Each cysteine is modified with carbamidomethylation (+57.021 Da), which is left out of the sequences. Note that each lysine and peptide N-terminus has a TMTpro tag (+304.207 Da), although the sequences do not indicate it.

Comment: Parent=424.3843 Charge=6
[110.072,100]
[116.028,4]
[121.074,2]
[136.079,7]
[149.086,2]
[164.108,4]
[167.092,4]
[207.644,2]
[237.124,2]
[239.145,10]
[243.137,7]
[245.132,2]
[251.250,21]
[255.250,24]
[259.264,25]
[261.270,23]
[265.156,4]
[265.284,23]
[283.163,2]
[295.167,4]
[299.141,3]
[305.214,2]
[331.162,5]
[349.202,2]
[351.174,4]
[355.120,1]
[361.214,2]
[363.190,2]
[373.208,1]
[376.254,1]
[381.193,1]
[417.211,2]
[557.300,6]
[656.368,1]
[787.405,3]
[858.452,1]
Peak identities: b2+ +HD at 557.300 | b3+ +V at 656.368 | b4+ +M at 787.405 | b5+ +A at 858.452 | int. GHC at 355.120 | imm H at 110.072 | tag ion at 305.214
Likeliest peptide: HDVMAHVHTFGHCCPK [fairly high]
Mods: only the fixed ones
Mass error: +5.4 ppm
Explained intensity: 37%
Cleavages seen: 4 of 15
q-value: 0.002
Measured neutral mass: 2540.262 Da
Stretches of unproven order: H1-D2, H6-K16

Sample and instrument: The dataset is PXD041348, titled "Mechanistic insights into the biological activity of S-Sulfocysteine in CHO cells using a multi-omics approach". The material is from Cricetulus griseus. Experimental condition: run type: fraction series; strain: CHO-K1 GS; material: cells; extract: tryptic peptides, high pH reversed-phase fraction; fraction: fraction 4. The peptides result from digestion with trypsin. Mass spectrometer used: timsTOF Pro.